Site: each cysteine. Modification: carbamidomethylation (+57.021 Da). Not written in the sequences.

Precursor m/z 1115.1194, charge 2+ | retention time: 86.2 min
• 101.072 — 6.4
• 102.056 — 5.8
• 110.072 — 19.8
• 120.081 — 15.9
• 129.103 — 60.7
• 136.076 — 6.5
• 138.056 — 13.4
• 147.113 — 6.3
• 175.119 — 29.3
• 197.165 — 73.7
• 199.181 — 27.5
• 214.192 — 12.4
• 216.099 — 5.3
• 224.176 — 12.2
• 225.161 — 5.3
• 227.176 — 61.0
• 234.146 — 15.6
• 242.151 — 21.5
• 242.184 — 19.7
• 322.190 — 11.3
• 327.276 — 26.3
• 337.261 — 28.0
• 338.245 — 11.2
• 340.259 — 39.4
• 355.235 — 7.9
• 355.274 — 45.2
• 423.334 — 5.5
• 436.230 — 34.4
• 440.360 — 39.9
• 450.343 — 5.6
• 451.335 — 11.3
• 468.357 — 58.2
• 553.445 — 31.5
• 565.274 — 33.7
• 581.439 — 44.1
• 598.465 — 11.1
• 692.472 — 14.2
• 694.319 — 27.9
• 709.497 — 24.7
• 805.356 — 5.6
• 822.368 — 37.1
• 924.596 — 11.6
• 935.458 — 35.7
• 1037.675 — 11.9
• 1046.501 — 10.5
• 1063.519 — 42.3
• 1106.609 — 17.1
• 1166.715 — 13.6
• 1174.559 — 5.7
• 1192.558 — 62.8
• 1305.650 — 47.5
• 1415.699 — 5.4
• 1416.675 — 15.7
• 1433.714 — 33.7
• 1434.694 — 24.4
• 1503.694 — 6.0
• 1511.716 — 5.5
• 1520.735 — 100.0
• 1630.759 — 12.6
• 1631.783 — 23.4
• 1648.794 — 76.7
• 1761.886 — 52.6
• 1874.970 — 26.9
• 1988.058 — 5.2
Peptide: KLLLLQSQLEQLQEENFR - 99%
Calculated mass: 2228.2165 Da | Error: +3.5 ppm | Bonds covered: 16 of 17 | Protein match: Protein Hook homolog 2 (HOOK2, Q96ED9) | Stretches of unproven order: K1-L2
Ions assigned: y_1 +R = 175.119, y_2 +F = 322.190, y_3 +N = 436.230, y_4 +E = 565.274, y_5 +E = 694.319, y_6 +Q = 822.368, y_7 +L = 935.458, y_8 +Q = 1063.519, y_9 +E = 1192.558, y_10 +L = 1305.650, y_11 +Q = 1433.714, y_12 +S = 1520.735, y_13 +Q = 1648.794, y_14 +L = 1761.886, y_15 +L = 1874.970, y_16 +L = 1988.058, b_2 +KL = 242.184, b_3 +L = 355.274, b_4 +L = 468.357, b_5 +L = 581.439, b_6 +Q = 709.497, b_8 +SQ = 924.596, b_9 +L = 1037.675, b_10 +E = 1166.715, y_6-NH3 = 805.356, y_8-NH3 = 1046.501, y_9-H2O = 1174.559, y_11-H2O = 1415.699, y_11-NH3 = 1416.675, y_12-NH3 = 1503.694, y_13-H2O = 1630.759, y_13-NH3 = 1631.783, b_2-H2O = 224.176, b_2-NH3 = 225.161, b_3-H2O = 337.261, b_3-NH3 = 338.245, b_4-H2O = 450.343, b_4-NH3 = 451.335, b_6-NH3 = 692.472, a_2 = 214.192, a_3 = 327.276, a_4 = 440.360, a_5 = 553.445, precursor-NH3++ = 1106.609, LL-CO internal = 199.181, QS internal = 216.099, LL internal = 227.176, LQ internal = 242.151, LLL internal = 340.259, LLQ internal = 355.235, immonium Q = 101.072, immonium E = 102.056, immonium F = 120.081

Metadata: The sample comes from Homo sapiens. Sample conditions: material: kidney tissue; method: LC-MS/MS, Q Exactive HF. The protease here was trypsin. Fragment ions were generated by HCD.